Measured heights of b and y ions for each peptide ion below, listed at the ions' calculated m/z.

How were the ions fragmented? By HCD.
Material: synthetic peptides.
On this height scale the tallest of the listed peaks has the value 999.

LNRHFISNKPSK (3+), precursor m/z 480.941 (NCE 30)
147.113|110 = y(1)
228.134|20 = b(2)
234.145|100 = y(2)
261.151|250 = b(4)^2
287.171|20 = y(5)^2
330.687|60 = y(6)^2
331.198|589 = y(3)
334.685|879 = b(5)^2
384.235|170 = b(3)
387.229|70 = y(7)^2
391.227|380 = b(6)^2
434.743|110 = b(7)^2
459.293|90 = y(4)
460.764|170 = y(8)^2
491.764|70 = b(8)^2
521.294|799 = b(4)
529.293|40 = y(9)^2
555.812|180 = b(9)^2
573.336|110 = y(5)
604.338|70 = b(10)^2
607.344|70 = y(10)^2
647.854|100 = b(11)^2
660.367|999 = y(6)
664.365|330 = y(11)^2
668.363|470 = b(5)
773.452|320 = y(7)
781.447|120 = b(6)
920.520|70 = y(8)
982.522|30 = b(8)
1110.617|30 = b(9)

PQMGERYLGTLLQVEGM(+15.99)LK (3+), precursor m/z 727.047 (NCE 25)
226.119|726 = b(2)
357.159|182 = b(3)
410.715|182 = y(7)^2
464.254|363 = y(4)
467.257|182 = y(8)^2
488.239|182 = b(8)^2
567.274|545 = b(10)^2
593.296|636 = y(5)
623.816|818 = b(11)^2
680.358|545 = b(12)^2
692.365|818 = y(6)
744.387|636 = b(13)^2
793.922|182 = b(14)^2
820.423|908 = y(7)
858.443|182 = b(15)^2
911.990|363 = y(16)^2
933.507|545 = y(8)
975.472|91 = b(8)
977.510|999 = y(17)^2
1041.540|363 = y(18)^2
1133.541|272 = b(10)
1204.661|91 = y(11)
1246.625|272 = b(11)
1359.709|182 = b(12)

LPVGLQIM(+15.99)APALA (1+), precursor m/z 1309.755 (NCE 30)
310.213|70 = b(3)
367.234|310 = b(4)
371.229|330 = y(4)
442.266|100 = y(5)
480.318|180 = b(5)
589.301|60 = y(6)
608.377|999 = b(6)
721.461|470 = b(7)
868.496|370 = b(8)
939.533|579 = b(9)
1107.623|140 = b(11)
1220.707|90 = b(12)

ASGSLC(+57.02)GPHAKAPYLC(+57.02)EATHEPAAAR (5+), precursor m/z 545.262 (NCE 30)
159.076|320 = b(2)
175.119|80 = y(1)
243.145|200 = y(5)^2
246.156|30 = y(2)
317.193|60 = y(3)
376.196|120 = y(7)^2
388.230|80 = y(4)
426.720|60 = y(8)^2
462.238|70 = y(9)^2
485.283|999 = y(5)
526.760|70 = y(10)^2
529.252|190 = y(14)^3
533.759|30 = b(11)^2
552.931|10 = y(15)^3
606.775|290 = y(11)^2
614.326|240 = y(6)
619.309|30 = y(17)^3
663.317|210 = y(12)^2
664.995|70 = y(18)^3
697.346|100 = y(19)^3
716.353|370 = y(20)^3
744.849|120 = y(13)^2
751.385|150 = y(7)
769.697|689 = y(21)^3
793.375|330 = y(14)^2
807.391|200 = y(22)^3
828.894|120 = y(15)^2
836.402|130 = y(23)^3
852.432|90 = y(8)
855.409|50 = y(24)^3
892.941|80 = y(16)^2
923.469|70 = y(9)
928.460|70 = y(17)^2
1052.512|30 = y(10)
1212.543|30 = y(11)

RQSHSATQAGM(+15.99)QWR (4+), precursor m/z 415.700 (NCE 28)
175.119|290 = y(1)
255.133|160 = b(4)^2
285.167|20 = b(2)
298.649|200 = b(5)^2
299.483|130 = b(8)^3
318.650|110 = y(4)^2
323.162|100 = b(9)^3
334.167|280 = b(6)^2
342.169|80 = b(10)^3
347.160|60 = y(5)^2
361.198|440 = y(2)
372.199|60 = b(3)
382.679|40 = y(6)^2
384.691|549 = b(7)^2
391.181|250 = b(11)^3
448.720|999 = b(8)^2
484.239|330 = b(9)^2
489.257|969 = y(3)
509.258|220 = b(4)
512.750|709 = b(10)^2
586.267|30 = b(11)^2
596.290|40 = b(5)
636.292|290 = y(4)
667.327|130 = b(6)
693.314|320 = y(5)
764.351|60 = y(6)
768.375|100 = b(7)

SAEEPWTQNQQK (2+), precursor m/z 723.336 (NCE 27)
147.113|40 = y(1)
159.076|270 = b(2)
275.171|40 = y(2)
288.119|340 = b(3)
403.230|30 = y(3)
417.162|220 = b(4)
466.733|20 = y(7)^2
514.214|20 = b(5)
515.259|739 = y(8)^2
517.273|120 = y(4)
579.781|40 = y(9)^2
644.302|20 = y(10)^2
645.331|100 = y(5)
700.294|30 = b(6)
746.379|230 = y(6)
801.341|20 = b(7)
932.458|110 = y(7)
1029.511|999 = y(8)
1158.554|80 = y(9)
1287.596|30 = y(10)

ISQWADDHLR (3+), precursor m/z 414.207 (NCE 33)
175.119|390 = y(1)
201.123|150 = b(2)
213.135|80 = y(3)^2
270.648|120 = y(4)^2
288.203|240 = y(2)
328.162|100 = y(5)^2
329.182|30 = b(3)
363.680|210 = y(6)^2
425.262|709 = y(3)
456.720|100 = y(7)^2
540.289|529 = y(4)
655.316|579 = y(5)
726.353|999 = y(6)
912.432|789 = y(7)